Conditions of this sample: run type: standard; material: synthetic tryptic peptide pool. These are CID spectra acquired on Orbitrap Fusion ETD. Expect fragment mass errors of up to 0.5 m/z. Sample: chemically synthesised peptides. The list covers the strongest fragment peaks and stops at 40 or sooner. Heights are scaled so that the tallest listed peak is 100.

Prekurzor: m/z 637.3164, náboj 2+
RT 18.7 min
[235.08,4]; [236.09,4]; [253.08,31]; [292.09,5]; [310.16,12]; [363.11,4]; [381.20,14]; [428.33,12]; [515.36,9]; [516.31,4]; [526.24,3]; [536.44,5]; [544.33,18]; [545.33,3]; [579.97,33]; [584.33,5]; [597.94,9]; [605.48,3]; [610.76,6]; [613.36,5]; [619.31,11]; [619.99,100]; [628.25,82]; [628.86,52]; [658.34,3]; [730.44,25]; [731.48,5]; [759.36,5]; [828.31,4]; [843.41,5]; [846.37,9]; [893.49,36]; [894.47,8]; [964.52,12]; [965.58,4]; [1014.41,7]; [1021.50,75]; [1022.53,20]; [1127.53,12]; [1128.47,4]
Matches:
1) DHGAYSQSPAIK, 0.99
PTMs: none
Chemical formula: C55H84N16O19
Calculated monoisotopic mass: 1272.6099 Da
Bond coverage: 9 of 11
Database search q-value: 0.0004
Precursor neutral mass: 1272.618 Da
Specificity: one end was not made by the enzyme
Order taken from the database: S6-Q7, P9-A10
Fragment assignments: b_2-H2O 235.08, b_2-NH3 236.09, b_2 253.08, b_3-H2O 292.09, b_3 310.16, b_4-H2O 363.11, b_4 381.20, y_4 428.33, y_5 515.36, b_5-H2O 526.24, b_5 544.33, b_5 M+1 545.33, y_11^2+ 579.97, b_6-H2O 613.36, precursor-H2O^2+ 628.25, y_7 730.44, y_7 M+1 731.48, b_7 759.36, b_8-H2O 828.31, b_8 846.37, y_8 893.49, y_8 M+1 894.47, y_9 964.52, y_9 M+1 965.58, b_10 1014.41, y_10 1021.50, y_10 M+1 1022.53, b_11 1127.53, b_11 M+1 1128.47